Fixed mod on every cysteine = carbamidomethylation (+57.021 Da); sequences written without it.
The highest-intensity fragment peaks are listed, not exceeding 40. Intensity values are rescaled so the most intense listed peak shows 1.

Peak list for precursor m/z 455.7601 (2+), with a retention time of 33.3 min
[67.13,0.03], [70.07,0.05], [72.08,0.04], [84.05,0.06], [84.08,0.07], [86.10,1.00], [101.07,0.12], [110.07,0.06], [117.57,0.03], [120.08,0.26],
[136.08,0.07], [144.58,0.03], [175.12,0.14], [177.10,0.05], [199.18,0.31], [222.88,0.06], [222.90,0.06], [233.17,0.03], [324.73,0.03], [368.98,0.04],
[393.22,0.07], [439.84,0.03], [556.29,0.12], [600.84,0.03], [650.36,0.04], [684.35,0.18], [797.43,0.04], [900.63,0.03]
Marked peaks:
84.05,Q-NH3 immonium
86.10,L/I immonium
101.07,Q immonium
120.08,F immonium
136.08,Y immonium
175.12,y1
199.18,a2
393.22,y3
556.29,y4
684.35,y5
797.43,y6
Sequences that fit:
1. LLQYFAR	0.99
Modifications: none
Calculated monoisotopic mass: 909.5072 Da
Precursor mass error: -1.7 ppm
Matched intensity: 77%
Backbone bonds with an ion: 5 of 6
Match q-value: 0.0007
From protein: Uncharacterized protein (SMACR_03438, A0A8S8ZQ99)
Species: Sordaria macrospora
Measured neutral mass: 909.506 Da
Residues whose order the peaks leave open: F5-A6

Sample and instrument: Source species: Sordaria macrospora. Sample conditions: genotype: wild type; medium: SWG medium. Digest: trypsin. Fragmentation: HCD; instrument: Q Exactive HF.